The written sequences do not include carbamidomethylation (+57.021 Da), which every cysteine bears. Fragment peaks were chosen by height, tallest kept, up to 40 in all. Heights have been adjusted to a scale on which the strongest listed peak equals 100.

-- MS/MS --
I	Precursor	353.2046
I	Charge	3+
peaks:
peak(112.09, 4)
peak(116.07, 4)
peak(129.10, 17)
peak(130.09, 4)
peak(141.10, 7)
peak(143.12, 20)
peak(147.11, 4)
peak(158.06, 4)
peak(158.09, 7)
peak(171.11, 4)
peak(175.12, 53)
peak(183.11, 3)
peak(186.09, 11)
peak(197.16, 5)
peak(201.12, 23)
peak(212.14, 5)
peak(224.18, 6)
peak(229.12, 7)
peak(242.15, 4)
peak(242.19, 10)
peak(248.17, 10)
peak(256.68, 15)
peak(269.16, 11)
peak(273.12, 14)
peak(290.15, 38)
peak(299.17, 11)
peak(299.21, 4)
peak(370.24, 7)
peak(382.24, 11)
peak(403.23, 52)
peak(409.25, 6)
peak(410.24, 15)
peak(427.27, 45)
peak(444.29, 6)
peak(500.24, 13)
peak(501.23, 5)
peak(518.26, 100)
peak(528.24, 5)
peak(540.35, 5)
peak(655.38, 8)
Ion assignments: 175.12 is y1, 290.15 is y2, 403.23 is y3, 518.26 is y4, 242.19 is b2, 370.24 is b3, 427.27 is b4, 540.35 is b5, 655.38 is b6, 158.09 is y1-NH3, 273.12 is y2-NH3, 500.24 is y4-H2O, 501.23 is y4-NH3, 224.18 is b2-H2O, 409.25 is b4-H2O, 410.24 is b4-NH3, 143.12 is internal GI-CO, 171.11 is internal GI, 186.09 is internal QG, 201.12 is internal ID-CO, 229.12 is internal ID, 242.15 is internal LQ, 299.17 is internal LQG, 112.09 is imm(R-NH3)
First choice: KLQGIDLDR
P(correct): 0.99
Theoretical neutral mass: 1056.5928 Da
Error: -0.7 ppm
Explained intensity: 80%
Cleavages seen: 7 of 8
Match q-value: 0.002
Organism: Homo sapiens
Observed mass: 1056.592 Da
Termini: one end was not made by the enzyme
Order not fixed by the main ion series: K1-L2

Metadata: Species: Homo sapiens. The sample: material: purified recombinant MRN complex with ATM and DNA; strain: Expi293F (expression host); treatment: BS3 crosslinking with 80 bp dsDNA, ATP and ATM; extract: in-gel trypsin digest. Enzymatic digestion was performed using trypsin. The instrument was Orbitrap Exploris 480. The peak lists were processed by MaxQuant, which moves fragments of known charge to their 1+ m/z.